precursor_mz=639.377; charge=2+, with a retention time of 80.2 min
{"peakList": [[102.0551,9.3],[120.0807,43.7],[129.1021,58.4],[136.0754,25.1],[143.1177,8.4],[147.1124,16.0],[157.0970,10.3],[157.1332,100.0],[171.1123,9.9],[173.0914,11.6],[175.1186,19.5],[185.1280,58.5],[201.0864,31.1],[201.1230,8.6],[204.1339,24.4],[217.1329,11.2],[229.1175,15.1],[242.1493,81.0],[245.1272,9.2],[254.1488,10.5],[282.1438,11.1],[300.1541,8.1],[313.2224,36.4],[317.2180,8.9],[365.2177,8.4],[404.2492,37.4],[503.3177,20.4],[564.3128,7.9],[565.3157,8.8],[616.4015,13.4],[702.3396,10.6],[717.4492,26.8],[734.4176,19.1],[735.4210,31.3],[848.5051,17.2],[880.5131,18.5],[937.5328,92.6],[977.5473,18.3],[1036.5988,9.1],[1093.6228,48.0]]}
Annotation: 147.11 = y1 +K; 204.13 = y2 +G; 317.22 = y3 +I; 404.25 = y4 +S; 503.32 = y5 +V; 616.40 = y6 +I; 717.45 = y7 +T; 880.51 = y8 +Y; 937.53 = y9 +G; 1036.60 = y10 +V; 1093.62 = y11 +G; 185.13 = b2 +AL; 242.15 = b3 +G; 129.10 = y1-H2O; 157.13 = a2; 143.12 = internal-LG-CO; 157.10 = internal-GV; 171.11 = internal-LG; 201.12 = internal-SI; 136.08 = imm. Y
Likeliest peptide: ALGVGYTIVSIGK (prob. 99%)
PTMs: none | Elemental formula: C59H100N14O17 | Theoretical neutral mass: 1276.7391 Da | Observed mass: 1276.739 Da | Order not shown by the fragments: A1-L2

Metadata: The sample was sourced from Marchantia polymorpha. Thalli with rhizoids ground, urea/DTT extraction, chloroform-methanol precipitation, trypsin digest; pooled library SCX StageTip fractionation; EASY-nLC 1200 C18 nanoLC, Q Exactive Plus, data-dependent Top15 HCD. Sample conditions: run type: fraction series; material: thallus with rhizoids; pooled conditions: Tak-1, Tak-2, Mpfer-1, Mpmri-1; extract: strong cation exchange fractionation; fraction: SCX fraction 5. The protease used was trypsin. The instrument in this experiment was Q Exactive Plus; ions were fragmented by HCD.